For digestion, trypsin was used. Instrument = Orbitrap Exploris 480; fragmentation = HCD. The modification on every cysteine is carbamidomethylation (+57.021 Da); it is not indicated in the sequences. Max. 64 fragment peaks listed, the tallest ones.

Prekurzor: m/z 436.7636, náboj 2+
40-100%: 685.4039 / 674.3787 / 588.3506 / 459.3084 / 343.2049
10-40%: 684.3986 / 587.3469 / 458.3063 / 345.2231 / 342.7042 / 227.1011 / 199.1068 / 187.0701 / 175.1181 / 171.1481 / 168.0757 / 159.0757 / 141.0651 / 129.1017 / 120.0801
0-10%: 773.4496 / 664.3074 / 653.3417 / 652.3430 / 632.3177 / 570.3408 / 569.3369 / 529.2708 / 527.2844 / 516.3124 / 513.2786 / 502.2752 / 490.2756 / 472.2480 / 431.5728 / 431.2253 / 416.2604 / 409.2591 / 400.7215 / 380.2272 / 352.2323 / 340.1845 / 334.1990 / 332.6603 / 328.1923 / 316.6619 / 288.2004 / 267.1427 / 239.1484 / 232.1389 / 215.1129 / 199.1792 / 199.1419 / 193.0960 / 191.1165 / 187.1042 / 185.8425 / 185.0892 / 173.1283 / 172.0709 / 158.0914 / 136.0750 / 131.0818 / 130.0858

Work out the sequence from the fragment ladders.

The neutral mass is 871.513 Da for the 2+ precursor at m/z 436.7636.

The y ions, taken from the C-terminus, build up from water plus a proton (19.018):
y1 175.1181: +156.1003 = R
y2 288.2004: +113.0823 = L/I
y4 516.3124: +228.1120 = a gap, perhaps D + L/I, or E + V, or M + P
y5 587.3469: +71.0345 = A
y6 674.3787: +87.0318 = S
y7 773.4496: +99.0709 = V
Between the last y ion and the whole peptide (MH+): 99.07 = V

Putting the steps together: VVSA[228.1120 Da]LR. This is not a full sequence. Leu and Ile weigh the same, so both are written L.

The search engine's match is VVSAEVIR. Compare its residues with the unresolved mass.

Gap 228.1120 -> EV (228.111)
Peptide mass: 871.513 Da (calculated).

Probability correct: 0.99
Ion assignments: y1-NH3 at 158.0914 | a2 at 171.1481 | y1 at 175.1181 | b2 at 199.1419 | y2 at 288.2004 | y4 at 516.3124 | y5-H2O at 569.3369 | y5 at 587.3469 | y6 at 674.3787 | y7 at 773.4496